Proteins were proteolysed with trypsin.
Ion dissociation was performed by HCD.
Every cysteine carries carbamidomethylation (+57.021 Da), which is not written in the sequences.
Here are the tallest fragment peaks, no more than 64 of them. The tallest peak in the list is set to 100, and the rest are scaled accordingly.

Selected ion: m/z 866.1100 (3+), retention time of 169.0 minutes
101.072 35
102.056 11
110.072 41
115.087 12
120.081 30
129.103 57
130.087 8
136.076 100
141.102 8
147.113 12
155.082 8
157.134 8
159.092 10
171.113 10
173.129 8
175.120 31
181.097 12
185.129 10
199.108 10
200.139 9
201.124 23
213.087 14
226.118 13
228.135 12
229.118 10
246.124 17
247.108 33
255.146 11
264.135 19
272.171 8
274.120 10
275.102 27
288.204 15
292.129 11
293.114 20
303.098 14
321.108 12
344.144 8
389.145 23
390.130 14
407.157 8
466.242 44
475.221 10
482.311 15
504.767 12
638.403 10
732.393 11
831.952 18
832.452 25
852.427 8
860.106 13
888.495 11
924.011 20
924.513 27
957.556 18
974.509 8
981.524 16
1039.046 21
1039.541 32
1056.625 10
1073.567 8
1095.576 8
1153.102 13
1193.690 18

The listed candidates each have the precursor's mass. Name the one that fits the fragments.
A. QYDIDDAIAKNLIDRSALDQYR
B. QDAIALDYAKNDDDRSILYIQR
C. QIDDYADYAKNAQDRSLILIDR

A, namely QYDIDDAIAKNLIDRSALDQYR.

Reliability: 90%
Annotated peaks:
- 101.072: a1
- 136.076: Y immonium
- 157.134: int. AI-CO
- 175.120: y1
- 185.129: int. AI
- 200.139: int. AK
- 201.124: int. DI-CO
- 228.135: int. NL
- 229.118: int. DI
- 264.135: a2
- 274.120: b2-H2O
- 275.102: b2-NH3
- 292.129: b2
- 344.144: int. DID
- 389.145: b3-H2O
- 390.130: b3-NH3
- 407.157: b3
- 466.242: y3
- 504.767: y8++
- 732.393: y12++
- 831.952: y14++
- 832.452: y14++ M+1
- 852.427: y7
- 860.106: p-H2O+++
- 888.495: y15++
- 924.011: y16++
- 924.513: y16++ M+1
- 981.524: y17++
- 1039.046: y18++
- 1039.541: y18++ M+1
- 1095.576: y19++
- 1153.102: y20++